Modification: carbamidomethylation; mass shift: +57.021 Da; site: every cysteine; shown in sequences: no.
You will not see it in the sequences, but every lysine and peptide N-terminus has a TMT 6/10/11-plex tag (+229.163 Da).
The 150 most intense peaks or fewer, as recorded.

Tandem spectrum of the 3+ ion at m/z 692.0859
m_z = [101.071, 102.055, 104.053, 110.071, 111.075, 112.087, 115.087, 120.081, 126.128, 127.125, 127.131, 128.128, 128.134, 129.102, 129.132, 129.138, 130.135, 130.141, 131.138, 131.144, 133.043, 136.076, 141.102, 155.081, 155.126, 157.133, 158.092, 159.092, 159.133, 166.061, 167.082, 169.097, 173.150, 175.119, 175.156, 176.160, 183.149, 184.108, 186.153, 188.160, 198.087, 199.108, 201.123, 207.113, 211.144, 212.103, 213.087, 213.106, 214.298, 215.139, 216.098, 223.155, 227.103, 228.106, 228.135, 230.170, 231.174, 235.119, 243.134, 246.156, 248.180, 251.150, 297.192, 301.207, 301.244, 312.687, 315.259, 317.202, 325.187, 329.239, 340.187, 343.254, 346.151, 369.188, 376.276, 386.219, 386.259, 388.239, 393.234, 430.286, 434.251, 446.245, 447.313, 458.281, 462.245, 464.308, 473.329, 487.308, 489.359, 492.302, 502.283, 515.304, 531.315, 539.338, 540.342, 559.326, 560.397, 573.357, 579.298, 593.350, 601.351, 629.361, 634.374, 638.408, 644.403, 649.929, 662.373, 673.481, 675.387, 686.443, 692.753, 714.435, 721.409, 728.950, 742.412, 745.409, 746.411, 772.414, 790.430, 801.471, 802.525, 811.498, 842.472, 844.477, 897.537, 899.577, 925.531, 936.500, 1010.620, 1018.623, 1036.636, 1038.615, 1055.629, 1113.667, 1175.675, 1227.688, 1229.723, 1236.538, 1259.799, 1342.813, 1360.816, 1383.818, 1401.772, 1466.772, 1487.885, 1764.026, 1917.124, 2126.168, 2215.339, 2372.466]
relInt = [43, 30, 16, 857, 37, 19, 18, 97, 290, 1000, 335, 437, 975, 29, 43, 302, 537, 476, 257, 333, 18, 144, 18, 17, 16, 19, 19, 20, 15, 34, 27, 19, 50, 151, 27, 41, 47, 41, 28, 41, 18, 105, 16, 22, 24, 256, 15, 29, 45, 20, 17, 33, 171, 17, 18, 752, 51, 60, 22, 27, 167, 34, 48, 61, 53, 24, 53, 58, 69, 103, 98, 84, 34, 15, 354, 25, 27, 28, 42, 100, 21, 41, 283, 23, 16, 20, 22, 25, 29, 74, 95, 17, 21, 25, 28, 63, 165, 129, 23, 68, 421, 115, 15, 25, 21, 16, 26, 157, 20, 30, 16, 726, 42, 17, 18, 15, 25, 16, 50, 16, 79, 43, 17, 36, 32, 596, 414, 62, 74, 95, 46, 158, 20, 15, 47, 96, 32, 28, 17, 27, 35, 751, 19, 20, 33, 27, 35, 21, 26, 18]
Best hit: ASGGVLPNIHPELLAK (confidence 0.99)
Share of listed intensity explained: 75%; Backbone bonds with an ion: 13 of 15; Protein: Core histone macro-H2A.1 (MACROH2A1, O75367); Organism: Homo sapiens; Measured neutral mass: 2073.236 Da; Cleavage: one end was not made by the enzyme
Peak assignments: 102.055 = E immonium; 110.071 = H immonium; 111.075 = H immonium isotope; 126.128 = reporter; 127.125 = reporter; 127.131 = reporter; 128.128 = reporter; 128.134 = reporter; 129.132 = reporter; 129.138 = reporter; 130.135 = reporter; 130.141 = reporter; 131.138 = reporter; 131.144 = reporter; 183.149 = internal LP-CO; 184.108 = internal PN-CO; 199.108 = internal PE-CO; 211.144 = internal LP; 212.103 = internal PN; 213.106 = internal PN isotope; 215.139 = internal EL-CO; 223.155 = internal IH-CO; 227.103 = internal PE; 228.106 = internal PE isotope; 228.135 = internal NI; 230.170 = cleaved tag; 231.174 = cleaved tag isotope; 235.119 = internal HP; 243.134 = internal EL; 251.150 = internal IH; 301.207 = b1+; 325.187 = internal LPN; 340.187 = internal PEL; 376.276 = y1+; 388.239 = b2+; 430.286 = y2-NH3+; 447.313 = y2+; 462.245 = internal PNIH; 502.283 = b4+; 560.397 = y3+; 573.357 = a5+; 601.351 = b5+; 673.481 = y4+; 686.443 = a6+; 714.435 = b6+; 802.525 = y5+; 897.537 = a8+; 899.577 = y6+; 925.531 = b8+; 1010.620 = a9+; 1018.623 = y7-H2O+; 1036.636 = y7+; 1038.615 = b9+; 1175.675 = b10+; 1342.813 = y10-H2O+; 1360.816 = y10+; 1401.772 = b12+

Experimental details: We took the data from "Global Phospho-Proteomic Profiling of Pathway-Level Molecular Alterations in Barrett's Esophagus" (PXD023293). The material is from Homo sapiens. Experimental condition: material: esophageal biopsy; multiplexed: Barrett's esophagus, paired adjacent normal and non-Barrett's control biopsies. Proteins were subjected to digestion with trypsin. MS instrument: Q Exactive HF-X. Note that fragments of known charge are reported as if singly charged.